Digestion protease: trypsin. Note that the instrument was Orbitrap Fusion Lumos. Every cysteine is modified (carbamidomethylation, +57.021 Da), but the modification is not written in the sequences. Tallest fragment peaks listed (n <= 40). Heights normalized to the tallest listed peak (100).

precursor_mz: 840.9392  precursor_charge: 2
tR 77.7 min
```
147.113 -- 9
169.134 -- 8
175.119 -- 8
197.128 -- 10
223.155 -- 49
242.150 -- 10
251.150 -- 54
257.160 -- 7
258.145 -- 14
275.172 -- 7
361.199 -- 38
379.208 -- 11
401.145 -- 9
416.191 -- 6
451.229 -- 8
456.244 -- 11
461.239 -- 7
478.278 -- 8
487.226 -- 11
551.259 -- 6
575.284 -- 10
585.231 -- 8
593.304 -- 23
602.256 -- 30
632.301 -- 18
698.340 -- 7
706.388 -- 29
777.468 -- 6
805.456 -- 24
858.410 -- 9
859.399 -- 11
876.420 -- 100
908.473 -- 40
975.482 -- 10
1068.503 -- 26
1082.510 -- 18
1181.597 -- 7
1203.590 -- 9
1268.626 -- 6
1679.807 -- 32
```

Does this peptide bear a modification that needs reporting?
No reportable modification.

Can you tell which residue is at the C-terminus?
Lysine (K)

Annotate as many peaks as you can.
147.113 -> y1 | 169.134 -> int VP-28 | 197.128 -> int VP | 223.155 -> a2 | 242.150 -> int LQ | 251.150 -> b2 | 257.160 -> y2-18 | 258.145 -> y2-17 | 275.172 -> y2 | 361.199 -> b3-18 | 379.208 -> b3 | 416.191 -> int PFGN | 456.244 -> int LQVD | 461.239 -> y4 | 478.278 -> b4 | 487.226 -> int PFGNA | 575.284 -> y5 | 593.304 -> b5 | 602.256 -> int PFGNAD | 632.301 -> y6 | 706.388 -> b6 | 805.456 -> b7 | 858.410 -> y8-18 | 859.399 -> y8-17 | 876.420 -> y8 | 975.482 -> y9 | 1203.590 -> y11

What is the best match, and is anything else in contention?
HLQVDLVPFGNADQK
Est. probability: 99%
Also possible: none found

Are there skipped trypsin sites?
No, none.

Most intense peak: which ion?
That's y8 at m/z 876.420, in other words the last 8 residues (PFGNADQK), charge 1+.